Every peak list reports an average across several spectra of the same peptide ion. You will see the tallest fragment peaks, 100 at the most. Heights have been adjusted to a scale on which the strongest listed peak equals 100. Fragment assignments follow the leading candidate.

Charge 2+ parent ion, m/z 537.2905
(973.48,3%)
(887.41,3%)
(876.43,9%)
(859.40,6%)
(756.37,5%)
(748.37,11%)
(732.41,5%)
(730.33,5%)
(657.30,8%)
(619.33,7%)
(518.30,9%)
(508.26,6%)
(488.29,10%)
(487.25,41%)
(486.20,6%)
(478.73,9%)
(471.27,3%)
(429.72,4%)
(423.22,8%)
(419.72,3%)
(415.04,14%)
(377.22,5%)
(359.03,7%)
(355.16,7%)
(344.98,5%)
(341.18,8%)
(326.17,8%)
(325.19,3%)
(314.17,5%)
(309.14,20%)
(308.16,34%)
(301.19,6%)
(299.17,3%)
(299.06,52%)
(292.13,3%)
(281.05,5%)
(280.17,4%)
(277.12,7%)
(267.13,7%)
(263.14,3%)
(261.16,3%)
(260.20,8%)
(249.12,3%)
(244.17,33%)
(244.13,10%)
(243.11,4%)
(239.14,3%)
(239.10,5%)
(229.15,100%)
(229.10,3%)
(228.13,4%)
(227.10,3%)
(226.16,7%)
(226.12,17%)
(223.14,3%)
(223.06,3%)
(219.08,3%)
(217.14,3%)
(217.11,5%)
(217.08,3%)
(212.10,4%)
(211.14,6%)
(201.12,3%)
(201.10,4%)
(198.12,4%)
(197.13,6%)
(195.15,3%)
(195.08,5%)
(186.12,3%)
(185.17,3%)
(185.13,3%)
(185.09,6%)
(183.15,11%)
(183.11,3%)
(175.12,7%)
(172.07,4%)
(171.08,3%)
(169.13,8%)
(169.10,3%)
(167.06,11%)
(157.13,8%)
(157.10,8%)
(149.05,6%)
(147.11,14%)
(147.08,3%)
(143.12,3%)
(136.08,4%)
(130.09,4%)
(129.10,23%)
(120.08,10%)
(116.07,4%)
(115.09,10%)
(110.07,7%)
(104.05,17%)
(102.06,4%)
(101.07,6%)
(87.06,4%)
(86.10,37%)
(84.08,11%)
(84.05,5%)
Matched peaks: 147.11 = y1; 301.19 = y3; 619.33 = y6; 732.41 = y7; 172.07 = b2; 243.11 = b3; 129.10 = y1-H2O; 130.09 = y1-NH3; 186.12 = y2-H2O; 341.18 = y4-NH3; 756.37 = b8-NH3; 84.08 = K-NH3 immonium; 86.10 = L/I immonium; 87.06 = N immonium; 120.08 = F immonium
Best candidate: GNAVLNFGPGK
Confidence: high, 90%
Modified residues: none
Chemical formula: C48H76N14O14
Intensity explained: 16%
Backbone bonds with an ion: 6 of 10
Protein match: Probable phospholipid transport protein YdbH (ydbH, P52645)
Residues: 310-320
Species: Escherichia coli
Order taken from the database: G1-N2, N6-G8, P9-G10

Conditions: The biological material was derived from Escherichia coli. Ion dissociation was performed by HCD.